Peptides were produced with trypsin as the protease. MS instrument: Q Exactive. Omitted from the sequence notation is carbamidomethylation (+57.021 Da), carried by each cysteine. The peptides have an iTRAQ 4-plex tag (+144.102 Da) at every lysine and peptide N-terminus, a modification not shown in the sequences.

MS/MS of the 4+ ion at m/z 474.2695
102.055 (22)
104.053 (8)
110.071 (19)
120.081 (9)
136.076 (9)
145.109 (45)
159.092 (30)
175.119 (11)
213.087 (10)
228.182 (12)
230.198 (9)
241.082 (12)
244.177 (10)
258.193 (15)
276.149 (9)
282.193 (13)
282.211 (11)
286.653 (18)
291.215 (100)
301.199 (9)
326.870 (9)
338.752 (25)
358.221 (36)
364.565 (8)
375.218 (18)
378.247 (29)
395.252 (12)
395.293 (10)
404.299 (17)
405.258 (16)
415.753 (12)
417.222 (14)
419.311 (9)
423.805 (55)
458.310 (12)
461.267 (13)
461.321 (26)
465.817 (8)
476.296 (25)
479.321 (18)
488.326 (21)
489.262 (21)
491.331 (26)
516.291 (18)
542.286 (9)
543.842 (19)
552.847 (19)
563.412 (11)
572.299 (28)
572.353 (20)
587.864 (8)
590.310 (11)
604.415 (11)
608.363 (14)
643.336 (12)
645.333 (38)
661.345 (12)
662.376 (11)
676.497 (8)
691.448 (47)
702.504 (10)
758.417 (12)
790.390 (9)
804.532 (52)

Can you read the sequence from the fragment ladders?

The precursor ion at m/z 474.2695 carries charge 4+, so its neutral mass is 1893.049 Da.

y ions, from the C-terminus, starting at water plus a proton (19.018):
y1 291.215: +272.197 = K(+144.10)
y2 563.412: +272.197 = K(+144.10)
y3 676.497: +113.085 = L/I
End of the y ladder to MH+: 1217.56 = a gap of unknown composition

With a proton (1.007) as the starting point, the b ladder from the N-terminus reads:
b1 244.177: +243.170 = V with the terminal +144.10
b2 358.221: +114.044 = N
b3 489.262: +131.041 = M
b4 590.310: +101.048 = T
b5 661.345: +71.035 = A
b6 790.390: +129.045 = E

Between the cleavages of b 790.390 and y 676.497, by the precursor mass: 428.18 = a gap of unknown composition

Result: VNMTAE[gap 428.18]LKK, incomplete where a mass is shown. Read L as L or I.

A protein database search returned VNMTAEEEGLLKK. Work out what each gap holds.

EEGL accounts for the 428.18 gap (calc. 428.191).
The whole peptide comes to 1893.061 Da, against 1893.049 measured.

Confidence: 99%
Peak identities: 102.055 -> imm E, 104.053 -> imm M, 145.109 -> cleaved tag, 244.177 -> b1, 282.211 -> y2^2, 291.215 -> y1, 338.752 -> y3^2, 358.221 -> b2, 395.293 -> y4^2, 423.805 -> y5^2, 461.267 -> a3, 479.321 -> y6-H2O^2, 488.326 -> y6^2, 489.262 -> b3, 543.842 -> y7-H2O^2, 552.847 -> y7^2, 563.412 -> y2, 572.299 -> b4-H2O, 590.310 -> b4, 608.363 -> y8-H2O^2, 643.336 -> b5-H2O, 661.345 -> b5, 676.497 -> y3, 790.390 -> b6